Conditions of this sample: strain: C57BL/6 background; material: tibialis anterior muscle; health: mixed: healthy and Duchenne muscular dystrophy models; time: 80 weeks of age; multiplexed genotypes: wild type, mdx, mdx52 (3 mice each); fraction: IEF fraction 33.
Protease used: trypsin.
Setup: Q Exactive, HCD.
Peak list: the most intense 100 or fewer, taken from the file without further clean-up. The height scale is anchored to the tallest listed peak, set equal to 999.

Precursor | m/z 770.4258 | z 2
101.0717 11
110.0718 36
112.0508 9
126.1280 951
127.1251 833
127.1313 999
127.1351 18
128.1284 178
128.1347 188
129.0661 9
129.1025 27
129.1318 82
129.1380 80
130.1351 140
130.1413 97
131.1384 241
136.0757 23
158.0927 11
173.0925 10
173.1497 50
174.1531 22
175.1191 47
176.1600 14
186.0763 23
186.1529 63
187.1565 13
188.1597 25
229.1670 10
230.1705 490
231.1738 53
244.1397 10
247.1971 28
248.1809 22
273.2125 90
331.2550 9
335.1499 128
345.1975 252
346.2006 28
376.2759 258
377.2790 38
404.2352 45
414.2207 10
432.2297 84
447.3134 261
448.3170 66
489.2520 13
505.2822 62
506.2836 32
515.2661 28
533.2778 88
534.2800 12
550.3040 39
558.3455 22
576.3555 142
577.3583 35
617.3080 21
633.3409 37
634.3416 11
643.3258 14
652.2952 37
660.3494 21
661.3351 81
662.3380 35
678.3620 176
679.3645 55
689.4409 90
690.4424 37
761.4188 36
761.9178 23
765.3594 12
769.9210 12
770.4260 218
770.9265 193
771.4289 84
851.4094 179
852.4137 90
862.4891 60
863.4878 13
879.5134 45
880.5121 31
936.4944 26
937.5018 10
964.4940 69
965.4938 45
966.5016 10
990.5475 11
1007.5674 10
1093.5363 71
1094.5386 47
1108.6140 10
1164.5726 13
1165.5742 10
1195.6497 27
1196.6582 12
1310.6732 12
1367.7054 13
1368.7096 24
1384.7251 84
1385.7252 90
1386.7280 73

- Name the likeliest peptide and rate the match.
  (tmt)-DSTQW(kyn)LEAK(tmt)
Match confidence: 0.90

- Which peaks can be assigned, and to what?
  376.28 y1 +K(tmt) | 447.31 y2 +A | 576.36 y3 +E | 689.44 y4 +L | 879.51 y5 +W(kyn) | 1007.57 y6 +Q | 1108.61 y7 +T | 1195.65 y8 +S | 345.20 b1 +(tmt)-D | 432.23 b2 +S | 533.28 b3 +T | 661.34 b4 +Q | 851.41 b5 +W(kyn) | 964.49 b6 +L | 1093.54 b7 +E | 1164.57 b8 +A | 558.35 y3-H2O | 862.49 y5-NH3 | 990.55 y6-NH3 | 414.22 b2-H2O | 515.27 b3-H2O | 643.33 b4-H2O | 404.24 a2 | 505.28 a3 | 633.34 a4 | 936.49 a6 | 761.42 precursor-H2O^2 | 770.43 precursor^2 | 101.07 imm. Q | 230.17 cleaved tag | 126.13 reporter | 127.13 reporter | 127.13 reporter | 127.14 reporter | 128.13 reporter | 128.13 reporter | 129.13 reporter | 129.14 reporter | 130.14 reporter | 130.14 reporter | 131.14 reporter | 231.17 cleaved tag+i | 346.20 b1+i | 377.28 y1+i | 448.32 y2+i | 506.28 a3+i | 534.28 b3+i | 577.36 y3+i | 634.34 a4+i | 662.34 b4+i | 690.44 y4+i | 761.92 precursor-H2O^2+i | 770.93 precursor^2+i | 771.43 precursor^2+2i | 852.41 b5+i | 863.49 y5-NH3+i | 880.51 y5+i | 937.50 a6+i | 965.49 b6+i | 966.50 b6+2i | 1094.54 b7+i | 1165.57 b8+i | 1196.66 y8+i

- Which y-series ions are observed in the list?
  y1, y2, y3, y4, y5, y6, y7 and y8.

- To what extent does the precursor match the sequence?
  The theoretical m/z is 770.4246, which gives an error of +1.6 ppm.

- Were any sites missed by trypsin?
  No missed cleavages.

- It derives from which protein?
  Dystrophin (Dmd, P11531), residues 2574 to 2582.